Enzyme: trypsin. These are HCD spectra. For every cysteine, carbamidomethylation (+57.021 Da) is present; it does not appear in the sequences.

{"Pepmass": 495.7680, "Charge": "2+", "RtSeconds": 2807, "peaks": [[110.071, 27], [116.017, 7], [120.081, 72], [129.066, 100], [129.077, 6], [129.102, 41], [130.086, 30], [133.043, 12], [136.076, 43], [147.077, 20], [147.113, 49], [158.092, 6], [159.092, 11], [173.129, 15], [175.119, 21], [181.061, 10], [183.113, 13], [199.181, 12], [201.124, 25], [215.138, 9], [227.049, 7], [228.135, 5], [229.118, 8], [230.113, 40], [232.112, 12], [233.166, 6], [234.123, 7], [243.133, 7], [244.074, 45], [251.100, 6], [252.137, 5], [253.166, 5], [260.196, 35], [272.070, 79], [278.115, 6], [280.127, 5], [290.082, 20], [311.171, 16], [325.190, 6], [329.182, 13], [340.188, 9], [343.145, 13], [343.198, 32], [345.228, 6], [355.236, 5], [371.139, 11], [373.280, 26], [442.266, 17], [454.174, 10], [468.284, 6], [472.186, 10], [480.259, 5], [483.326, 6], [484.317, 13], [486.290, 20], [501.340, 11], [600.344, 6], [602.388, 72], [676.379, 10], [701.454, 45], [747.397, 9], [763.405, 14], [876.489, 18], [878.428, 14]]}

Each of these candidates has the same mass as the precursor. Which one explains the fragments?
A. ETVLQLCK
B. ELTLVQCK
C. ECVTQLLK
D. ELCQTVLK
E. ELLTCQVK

C, i.e. ECVTQLLK. How many b and y ions does each candidate match? 1 for A, 2 for B, 7 for C, 3 for D and 2 for E.

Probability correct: 0.99
Assigned peaks: 272.070 b2-H2O+, 602.388 y5+, 147.113 y1+, 701.454 y6+, 129.102 y1-H2O+, 260.196 y2+, 343.198 internal-TQL, 130.086 y1-NH3+, 373.280 y3+, 290.082 b2+, 442.266 internal-VTQL, 311.171 internal-VTQ-H2O, 329.182 internal-VTQ, 484.317 y4-NH3+, 133.043 Imm-C(cam), 371.139 b3-H2O+, 501.340 y4+, 472.186 b4-H2O+, 483.326 y4-H2O+, 355.236 internal-QLL